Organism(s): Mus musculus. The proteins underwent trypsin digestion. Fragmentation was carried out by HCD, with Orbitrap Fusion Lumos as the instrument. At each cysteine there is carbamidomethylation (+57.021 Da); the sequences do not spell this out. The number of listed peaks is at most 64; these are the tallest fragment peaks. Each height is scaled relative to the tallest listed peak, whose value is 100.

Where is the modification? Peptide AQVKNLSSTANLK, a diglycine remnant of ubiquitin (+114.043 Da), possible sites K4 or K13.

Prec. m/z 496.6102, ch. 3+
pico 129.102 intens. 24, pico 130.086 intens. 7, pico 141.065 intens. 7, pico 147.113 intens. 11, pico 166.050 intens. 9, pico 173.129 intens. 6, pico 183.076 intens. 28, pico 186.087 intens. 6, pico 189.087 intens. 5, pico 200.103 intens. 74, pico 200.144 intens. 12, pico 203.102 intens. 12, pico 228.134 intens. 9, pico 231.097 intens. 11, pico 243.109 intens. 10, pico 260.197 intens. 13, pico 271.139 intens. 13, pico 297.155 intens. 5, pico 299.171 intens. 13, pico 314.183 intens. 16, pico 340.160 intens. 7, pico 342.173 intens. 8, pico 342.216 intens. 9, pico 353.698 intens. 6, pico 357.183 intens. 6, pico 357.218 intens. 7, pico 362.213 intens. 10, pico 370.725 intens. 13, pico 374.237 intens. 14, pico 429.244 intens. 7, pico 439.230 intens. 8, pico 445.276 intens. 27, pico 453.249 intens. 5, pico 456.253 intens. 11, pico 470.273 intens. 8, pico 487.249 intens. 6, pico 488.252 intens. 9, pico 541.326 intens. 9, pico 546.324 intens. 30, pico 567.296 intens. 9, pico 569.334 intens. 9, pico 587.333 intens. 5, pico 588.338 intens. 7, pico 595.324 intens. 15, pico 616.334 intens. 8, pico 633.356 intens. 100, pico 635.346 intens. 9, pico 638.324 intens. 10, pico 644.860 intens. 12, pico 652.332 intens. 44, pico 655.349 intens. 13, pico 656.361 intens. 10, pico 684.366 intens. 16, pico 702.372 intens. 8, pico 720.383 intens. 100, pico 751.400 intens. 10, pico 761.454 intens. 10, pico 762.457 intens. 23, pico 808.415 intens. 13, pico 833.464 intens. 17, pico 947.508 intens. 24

Site = K4; peptide = AQVK(+114.04)NLSSTANLK. The ions y5 at 546.324, y6 at 633.356 and y7 at 720.383 fit K4 and not K13.

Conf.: almost certain, 99%
Annotation:
129.102 → y1-H2O
130.086 → y1-NH3
147.113 → y1
183.076 → b2-NH3
186.087 → AN internal
189.087 → ST internal
200.103 → b2
228.134 → QV internal
260.197 → y2
299.171 → b3
357.218 → y3-NH3
374.237 → y3
445.276 → y4
456.253 → VK(+114.04)N internal
470.273 → QVK(+114.04) internal
546.324 → y5
569.334 → VK(+114.04)NL internal
595.324 → y10²⁺
616.334 → y6-NH3
633.356 → y6
638.324 → b5-NH3
644.860 → y11²⁺
655.349 → b5
702.372 → y7-H2O
720.383 → y7
751.400 → b6-NH3
833.464 → y8
947.508 → y9